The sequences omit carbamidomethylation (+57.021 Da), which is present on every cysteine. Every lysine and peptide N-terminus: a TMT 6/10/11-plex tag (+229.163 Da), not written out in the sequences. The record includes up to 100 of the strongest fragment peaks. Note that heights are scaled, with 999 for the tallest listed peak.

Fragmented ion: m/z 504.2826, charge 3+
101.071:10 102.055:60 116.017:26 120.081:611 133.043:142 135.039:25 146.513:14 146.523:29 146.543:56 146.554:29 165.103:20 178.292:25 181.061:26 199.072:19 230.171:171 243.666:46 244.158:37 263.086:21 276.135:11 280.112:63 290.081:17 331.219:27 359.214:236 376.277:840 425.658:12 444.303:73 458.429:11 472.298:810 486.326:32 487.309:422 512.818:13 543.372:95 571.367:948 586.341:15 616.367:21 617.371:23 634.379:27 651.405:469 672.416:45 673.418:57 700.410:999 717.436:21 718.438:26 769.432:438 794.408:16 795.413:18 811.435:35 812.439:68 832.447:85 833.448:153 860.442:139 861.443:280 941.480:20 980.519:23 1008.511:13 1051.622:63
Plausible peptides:
- ELVECFQK	99%
Chemical formula: C62[13C]8H113N13[15N]2O19S
Monoisotopic mass: 1509.8267 Da
Precursor mass error: -0.5 ppm
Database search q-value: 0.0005
Protein's organism: Mus musculus
Fragment annotation:
y1: 376.277
y3: 651.405
y4: 811.435
b1: 359.214
b2: 472.298
b3: 571.367
b4: 700.410
b5: 860.442
y2-H2O: 486.326
y2-NH3: 487.309
y2-NH3++: 244.158
y3-NH3: 634.379
y4-NH3: 794.408
a1: 331.219
a2: 444.303
a3: 543.372
a4: 672.416
a5: 832.447
int FQ: 276.135
int EC: 290.081
Imm-Q: 101.071
Imm-E: 102.055
Imm-F: 120.081
Imm-C(cam): 133.043
cleaved tag: 230.171

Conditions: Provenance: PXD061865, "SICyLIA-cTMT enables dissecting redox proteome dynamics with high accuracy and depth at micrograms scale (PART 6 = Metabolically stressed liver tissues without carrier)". The sample under study is from Mus musculus. Sample details: strain: C57BL/6J background; material: liver; tmt channels: wild type and ob/ob mouse livers. The enzyme used for digestion was trypsin. Note that the instrument was Orbitrap Fusion Lumos. Where isotope peaks gave a fragment's charge, it was converted to its singly charged m/z.